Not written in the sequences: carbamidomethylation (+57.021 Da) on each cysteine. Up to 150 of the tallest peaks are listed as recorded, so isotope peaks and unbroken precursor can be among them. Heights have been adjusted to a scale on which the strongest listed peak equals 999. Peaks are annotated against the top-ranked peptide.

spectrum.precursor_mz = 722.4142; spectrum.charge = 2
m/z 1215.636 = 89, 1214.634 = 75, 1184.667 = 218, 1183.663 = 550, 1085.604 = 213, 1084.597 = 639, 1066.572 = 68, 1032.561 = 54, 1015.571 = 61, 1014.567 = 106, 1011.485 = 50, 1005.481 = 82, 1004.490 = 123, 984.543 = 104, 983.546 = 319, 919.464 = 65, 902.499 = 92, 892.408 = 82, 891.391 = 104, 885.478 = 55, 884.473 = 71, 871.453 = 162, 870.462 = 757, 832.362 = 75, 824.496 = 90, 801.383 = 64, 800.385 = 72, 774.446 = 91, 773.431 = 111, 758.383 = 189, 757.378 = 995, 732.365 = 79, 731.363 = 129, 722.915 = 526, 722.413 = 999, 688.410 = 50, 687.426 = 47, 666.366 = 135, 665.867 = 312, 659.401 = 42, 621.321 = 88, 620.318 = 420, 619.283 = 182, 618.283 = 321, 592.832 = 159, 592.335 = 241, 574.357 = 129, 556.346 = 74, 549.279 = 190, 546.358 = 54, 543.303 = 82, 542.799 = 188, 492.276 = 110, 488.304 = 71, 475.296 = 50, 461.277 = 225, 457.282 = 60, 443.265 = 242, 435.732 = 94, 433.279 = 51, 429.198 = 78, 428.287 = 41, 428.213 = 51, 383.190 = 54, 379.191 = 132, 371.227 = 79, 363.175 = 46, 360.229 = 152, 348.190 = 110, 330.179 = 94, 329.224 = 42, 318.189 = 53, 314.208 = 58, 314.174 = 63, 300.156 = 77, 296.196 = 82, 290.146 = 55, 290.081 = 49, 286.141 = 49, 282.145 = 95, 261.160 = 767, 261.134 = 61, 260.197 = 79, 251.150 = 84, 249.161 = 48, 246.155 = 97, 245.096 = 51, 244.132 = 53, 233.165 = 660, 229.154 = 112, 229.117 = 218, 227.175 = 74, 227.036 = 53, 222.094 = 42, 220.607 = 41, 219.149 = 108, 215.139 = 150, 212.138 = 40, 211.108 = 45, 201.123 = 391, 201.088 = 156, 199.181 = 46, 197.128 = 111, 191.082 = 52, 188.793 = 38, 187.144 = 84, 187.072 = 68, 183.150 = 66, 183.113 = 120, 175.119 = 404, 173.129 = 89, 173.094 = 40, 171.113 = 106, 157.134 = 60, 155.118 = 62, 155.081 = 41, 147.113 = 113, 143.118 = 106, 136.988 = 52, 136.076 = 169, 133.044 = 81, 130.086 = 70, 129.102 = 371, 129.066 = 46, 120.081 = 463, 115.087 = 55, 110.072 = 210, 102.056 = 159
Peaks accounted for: 175.119 y1+ +R, 290.146 y2+ +D, 549.279 y4+ +MK, 620.318 y5+ +A, 757.378 y6+ +H, 379.191 y6++, 870.462 y7+ +L, 435.732 y7++, 983.546 y8+ +L, 492.276 y8++, 1084.597 y9+ +T, 542.799 y9++, 1183.663 y10+ +V, 592.335 y10++, 665.867 y11++ +F, 261.160 b2+ +IF, 360.229 b3+ +V, 461.277 b4+ +T, 574.357 b5+ +L, 824.496 b7+ +LH, 1066.572 y9-H2O+, 443.265 b4-H2O+, 556.346 b5-H2O+, 233.165 a2+, 433.279 a4+, 722.413 p++, 173.129 internal VT-CO, 183.113 internal VT-H2O, 187.144 internal TL-CO, 197.128 internal TL-H2O, 199.181 internal LL-CO, 201.123 internal VT, 215.139 internal TL, 227.175 internal LL, 244.132 internal KD, 251.150 internal LH, 296.196 internal VTL-H2O, 314.208 internal VTL, 330.179 internal FVT-H2O, 348.190 internal FVT, 110.072 H immonium, 120.081 F immonium, 543.303 y9++ iso1, 592.832 y10++ iso1, 621.321 y5+ iso1, 666.366 y11++ iso1, 722.915 p++ iso1, 758.383 y6+ iso1, 984.543 y8+ iso1, 1085.604 y9+ iso1, 1184.667 y10+ iso1
Interpretation: IFVTLLHAMKDR
Estimated confidence: 0.99
Not ruled out: none close
Modified residues: none; Molecular formula: C66H110N18O16S; Monoisotopic mass: 1442.8068 Da; Precursor mass error: +4.9 ppm; Bonds covered: 10 of 11; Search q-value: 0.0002; Source protein: Acetyl-CoA acetyltransferase (ANACAC_00256, B0M9N4); Position in protein: 358-369

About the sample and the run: The study covers Anaerostipes caccae and Pseudoramibacter alactolyticus. Sample details: material: cells; time: mid-exponential phase. The protease here was trypsin. The peptide ions were fragmented by HCD; the mass spectrometer was Q Exactive.